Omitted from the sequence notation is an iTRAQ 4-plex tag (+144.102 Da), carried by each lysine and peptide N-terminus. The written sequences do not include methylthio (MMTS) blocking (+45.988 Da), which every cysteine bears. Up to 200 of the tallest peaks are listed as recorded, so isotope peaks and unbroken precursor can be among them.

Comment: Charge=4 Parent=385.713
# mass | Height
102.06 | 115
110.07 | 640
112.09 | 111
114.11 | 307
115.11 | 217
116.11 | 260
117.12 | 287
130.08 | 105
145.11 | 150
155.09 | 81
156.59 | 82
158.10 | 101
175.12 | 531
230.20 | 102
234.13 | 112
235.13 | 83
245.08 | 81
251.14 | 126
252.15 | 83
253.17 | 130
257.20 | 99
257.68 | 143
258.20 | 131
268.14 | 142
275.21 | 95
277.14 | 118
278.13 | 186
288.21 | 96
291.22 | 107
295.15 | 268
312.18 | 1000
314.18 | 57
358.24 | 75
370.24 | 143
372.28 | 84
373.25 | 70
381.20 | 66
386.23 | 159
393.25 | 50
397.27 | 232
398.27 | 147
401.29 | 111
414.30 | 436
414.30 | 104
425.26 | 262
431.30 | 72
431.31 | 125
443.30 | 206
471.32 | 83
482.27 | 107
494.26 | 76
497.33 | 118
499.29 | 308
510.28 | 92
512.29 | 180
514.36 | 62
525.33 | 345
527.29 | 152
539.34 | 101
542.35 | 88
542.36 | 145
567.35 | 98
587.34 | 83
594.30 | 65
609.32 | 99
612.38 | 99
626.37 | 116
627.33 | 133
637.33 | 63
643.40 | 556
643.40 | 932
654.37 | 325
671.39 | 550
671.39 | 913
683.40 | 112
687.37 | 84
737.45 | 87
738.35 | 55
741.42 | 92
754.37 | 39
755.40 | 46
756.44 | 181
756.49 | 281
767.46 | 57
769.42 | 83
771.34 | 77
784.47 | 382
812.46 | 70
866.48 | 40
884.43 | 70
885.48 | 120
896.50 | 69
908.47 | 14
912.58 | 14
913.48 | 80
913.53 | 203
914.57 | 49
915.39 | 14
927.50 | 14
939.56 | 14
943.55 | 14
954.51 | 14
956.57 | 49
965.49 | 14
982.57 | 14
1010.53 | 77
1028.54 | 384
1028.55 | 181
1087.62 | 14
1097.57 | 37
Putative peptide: IRQEIEDSLHR
ID confidence: high, 99%
Alternative assignments: n/a
Chemical formula: C62[13C]3H110N21[15N]O21 | Monoisotopic mass: 1538.8287 Da | Intensity explained: 46% | Backbone bonds with an ion: 8 of 10 | Protein match: Aldo/keto reductase (DN052_13790, A0A2W1KC93) | Species: Acidithiobacillus ferrooxidans | Order taken from the database: I1-R2, I5-E6
Peak annotations: 110.07: imm. H, 114.11: reporter ion, 115.11: reporter ion, 116.11: reporter ion, 117.12: reporter ion, 145.11: cleaved tag, 156.59: y2++, 158.10: y1-NH3, 175.12: y1, 312.18: y2, 397.27: b2-NH3, 414.30: b2, 425.26: y3, 512.29: y4, 514.36: a3, 525.33: b3-NH3, 542.35: b3, 643.40: a4, 654.37: b4-NH3, 671.39: b4, 738.35: y6-H2O, 767.46: b5-NH3, 896.50: b6-NH3, 913.53: b6, 1010.53: b7-H2O, 1028.55: b7, 1097.57: b8-H2O

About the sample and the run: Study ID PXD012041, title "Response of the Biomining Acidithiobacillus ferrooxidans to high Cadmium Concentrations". Sample origin: Acidithiobacillus ferrooxidans ATCC 53993. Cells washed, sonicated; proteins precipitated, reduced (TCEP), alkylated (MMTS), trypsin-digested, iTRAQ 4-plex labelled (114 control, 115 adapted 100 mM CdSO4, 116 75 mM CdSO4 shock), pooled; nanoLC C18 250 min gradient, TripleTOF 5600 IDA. Experimental condition: strain: ATCC 53993; material: cells; itraq mix: control (114), adapted to 100 mM CdSO4 (115), 60 min shock in 75 mM CdSO4 (116). enzyme=trypsin. These spectra were measured on TripleTOF 5600.